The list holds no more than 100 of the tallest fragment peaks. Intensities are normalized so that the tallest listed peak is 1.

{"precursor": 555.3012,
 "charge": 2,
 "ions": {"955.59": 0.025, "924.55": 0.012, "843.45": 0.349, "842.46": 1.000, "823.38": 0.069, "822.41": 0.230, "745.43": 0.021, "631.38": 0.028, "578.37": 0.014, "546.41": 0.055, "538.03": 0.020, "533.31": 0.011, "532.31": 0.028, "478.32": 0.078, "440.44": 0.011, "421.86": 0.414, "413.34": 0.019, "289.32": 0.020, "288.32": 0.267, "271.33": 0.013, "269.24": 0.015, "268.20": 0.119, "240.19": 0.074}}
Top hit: GPIPNVEDLR
Posterior probability: 0.99
Modifications: none
Molecular formula: C48H80N14O16
Monoisotopic mass: 1108.5877 Da
Mass error: +0.2 ppm
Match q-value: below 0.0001
Observed mass: 1108.588 Da
Order taken from the database: G1-P2, E7-D8, L9-R10
Annotation:
  288.32 y2+
  532.31 y4+
  631.38 y5+
  745.43 y6+
  842.46 y7+
  421.86 y7++
  955.59 y8+
  478.32 y8++
  268.20 b3+
  578.37 b6+
  822.41 b8+
  240.19 a3+
  546.41 precursor-H2O++
  533.31 y4+ isotope
  823.38 b8+ isotope
  843.45 y7+ isotope

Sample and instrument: Species listed for the study: Bathymodiolus thermophilus and Bathymodiolus azoricus. Conditions of this sample: material: gill tissue. Protease: trypsin. Fragment m/z values are accurate only to about 0.5.